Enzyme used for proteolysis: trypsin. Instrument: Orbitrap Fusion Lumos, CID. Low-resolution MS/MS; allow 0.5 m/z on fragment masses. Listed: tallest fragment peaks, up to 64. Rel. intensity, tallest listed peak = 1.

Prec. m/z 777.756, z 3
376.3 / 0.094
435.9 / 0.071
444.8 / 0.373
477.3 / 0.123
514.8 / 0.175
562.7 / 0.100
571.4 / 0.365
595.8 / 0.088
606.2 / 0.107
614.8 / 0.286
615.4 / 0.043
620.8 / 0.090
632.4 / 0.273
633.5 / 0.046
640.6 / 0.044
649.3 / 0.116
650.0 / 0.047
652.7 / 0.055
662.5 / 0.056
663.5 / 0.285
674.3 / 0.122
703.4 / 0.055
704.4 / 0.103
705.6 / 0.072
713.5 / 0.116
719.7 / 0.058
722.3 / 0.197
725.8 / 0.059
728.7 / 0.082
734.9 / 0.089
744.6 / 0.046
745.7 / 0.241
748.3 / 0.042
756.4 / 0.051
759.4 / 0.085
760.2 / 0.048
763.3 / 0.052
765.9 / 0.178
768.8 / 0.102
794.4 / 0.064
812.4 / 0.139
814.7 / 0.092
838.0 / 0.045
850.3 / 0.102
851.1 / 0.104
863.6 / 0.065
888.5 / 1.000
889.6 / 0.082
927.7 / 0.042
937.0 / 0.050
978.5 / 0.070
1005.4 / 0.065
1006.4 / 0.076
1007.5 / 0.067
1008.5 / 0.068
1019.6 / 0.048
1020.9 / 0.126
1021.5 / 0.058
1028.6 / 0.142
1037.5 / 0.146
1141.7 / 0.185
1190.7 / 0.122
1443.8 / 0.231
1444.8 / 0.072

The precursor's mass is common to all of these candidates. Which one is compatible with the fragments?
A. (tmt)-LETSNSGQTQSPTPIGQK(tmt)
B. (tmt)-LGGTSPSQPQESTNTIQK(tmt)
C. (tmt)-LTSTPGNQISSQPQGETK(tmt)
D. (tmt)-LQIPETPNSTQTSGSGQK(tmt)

(tmt)-LTSTPGNQISSQPQGETK(tmt), listed as C. Tally of matched b and y ions: 2 for A, 2 for B, 14 for C and 5 for D.

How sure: 99%
Peak labels: y1 at 376.3; y2 at 477.3; y4 at 663.5; y6 at 888.5; y6++ at 444.8; y9 at 1190.7; y9++ at 595.8; y10++ at 652.7; y14++ at 850.3; b4 at 632.4; b8 at 1028.6; b8++ at 514.8; b9 at 1141.7; b9++ at 571.4; b10++ at 614.8; b12 at 1443.8; b12++ at 722.3; b15++ at 863.6; b17++ at 978.5; b11-H2O++ at 649.3; b12-H2O++ at 713.5; b4 M+1 at 633.5; y6 M+1 at 889.6; b12 M+1 at 1444.8